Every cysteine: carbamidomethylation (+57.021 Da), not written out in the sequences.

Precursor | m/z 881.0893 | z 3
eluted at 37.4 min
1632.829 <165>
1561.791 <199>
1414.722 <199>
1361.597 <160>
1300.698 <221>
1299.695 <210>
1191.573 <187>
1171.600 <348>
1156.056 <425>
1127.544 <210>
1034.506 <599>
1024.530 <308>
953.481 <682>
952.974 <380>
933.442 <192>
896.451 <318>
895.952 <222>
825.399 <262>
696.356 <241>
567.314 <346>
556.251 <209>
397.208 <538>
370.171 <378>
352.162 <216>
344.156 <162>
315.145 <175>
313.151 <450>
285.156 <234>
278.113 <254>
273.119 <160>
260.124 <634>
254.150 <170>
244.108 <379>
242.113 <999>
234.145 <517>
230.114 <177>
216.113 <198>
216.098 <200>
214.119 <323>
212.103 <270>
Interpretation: TGTAGWYNSAAFDKFAKEEGLYSK
Match probability: 99%
PTMs: none; Precursor error: -1.3 ppm; Explained intensity: 88%; Cleavages seen: 17 of 23; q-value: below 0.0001; Protein's organism: Aliivibrio salmonicida; Observed mass: 2640.246 Da; Residues whose order the peaks leave open: T1-T3, S9-A10, A16-K17, G20-L21, S23-K24
Assigned peaks: b3-H2O = 242.113, y17^2 13C = 953.481, b3 = 260.124, y18^2 = 1034.506, y3 = 397.208, y2 = 234.145, b4-H2O = 313.151, y20^2 = 1156.056, y17^2 = 952.974, int(GW) = 244.108, b5-H2O = 370.171, y10 = 1171.600, y5 = 567.314, y16^2 13C = 896.451, y9 = 1024.530, int(GTA-H2O) = 212.103, y7 = 825.399, int(YN) = 278.113, y6 = 696.356, y16^2 = 895.952, y11 13C = 1300.698, y11 = 1299.695, y19^2 = 1127.544, b6-H2O = 556.251, y13 = 1561.791, y12 = 1414.722, int(GW-CO) = 216.113, y21^2 = 1191.573, int(GTA) = 230.114, int(AGW) = 315.145, y14 = 1632.829, int(NSAA) = 344.156, int(NSA) = 273.119

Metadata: The sample is from Aliivibrio salmonicida LFI1238. The sample: strain: LFI1238; medium: minimal medium with 1% beta-chitin as sole carbon source; time: mid-exponential phase. Proteins were cut into peptides with trypsin. Tandem mass spectra were obtained on Q Exactive by means of HCD fragmentation.